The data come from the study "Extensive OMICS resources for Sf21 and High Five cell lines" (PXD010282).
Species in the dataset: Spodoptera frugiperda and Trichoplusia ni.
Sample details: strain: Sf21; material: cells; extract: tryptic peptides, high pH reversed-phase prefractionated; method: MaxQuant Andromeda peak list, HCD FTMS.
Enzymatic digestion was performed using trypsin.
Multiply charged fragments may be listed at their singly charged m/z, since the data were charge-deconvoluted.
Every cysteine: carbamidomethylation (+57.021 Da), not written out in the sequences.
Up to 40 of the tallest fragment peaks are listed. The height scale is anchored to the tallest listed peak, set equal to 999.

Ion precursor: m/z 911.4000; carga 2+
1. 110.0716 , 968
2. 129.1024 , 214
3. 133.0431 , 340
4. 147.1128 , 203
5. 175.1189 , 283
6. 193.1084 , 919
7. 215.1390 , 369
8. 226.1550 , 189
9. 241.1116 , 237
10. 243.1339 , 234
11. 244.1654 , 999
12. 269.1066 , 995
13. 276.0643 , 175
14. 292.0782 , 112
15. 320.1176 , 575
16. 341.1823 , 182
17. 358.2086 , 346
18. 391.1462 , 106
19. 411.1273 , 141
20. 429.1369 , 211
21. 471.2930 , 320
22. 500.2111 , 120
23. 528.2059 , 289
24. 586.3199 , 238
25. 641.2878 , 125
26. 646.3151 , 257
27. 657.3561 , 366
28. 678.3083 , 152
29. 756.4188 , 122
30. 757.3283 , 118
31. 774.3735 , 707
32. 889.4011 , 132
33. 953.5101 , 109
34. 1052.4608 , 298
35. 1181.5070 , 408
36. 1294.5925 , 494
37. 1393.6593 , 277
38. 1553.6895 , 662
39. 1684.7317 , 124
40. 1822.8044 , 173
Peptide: HMCVIEYDQPSSAER
Conf.: 0.99
Modified residues: only the fixed ones | Theoretical neutral mass: 1820.7822 Da | Mass error: +1.8 ppm | Matched intensity: 59% | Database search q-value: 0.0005 | Observed mass: 1820.785 Da
Annotation: 175.1189 = y1, 646.3151 = y6, 774.3735 = y7, 889.4011 = y8, 1052.4608 = y9, 1181.5070 = y10, 1294.5925 = y11, 1393.6593 = y12, 1553.6895 = y13, 1684.7317 = y14, 269.1066 = b2, 429.1369 = b3, 528.2059 = b4, 641.2878 = b5, 411.1273 = b3-H2O, 241.1116 = a2, 500.2111 = a4, 215.1390 = internal-IE-CO, 243.1339 = internal-IE, 292.0782 = internal-MC, 391.1462 = internal-MCV, 110.0716 = immonium H, 133.0431 = immonium C(cam)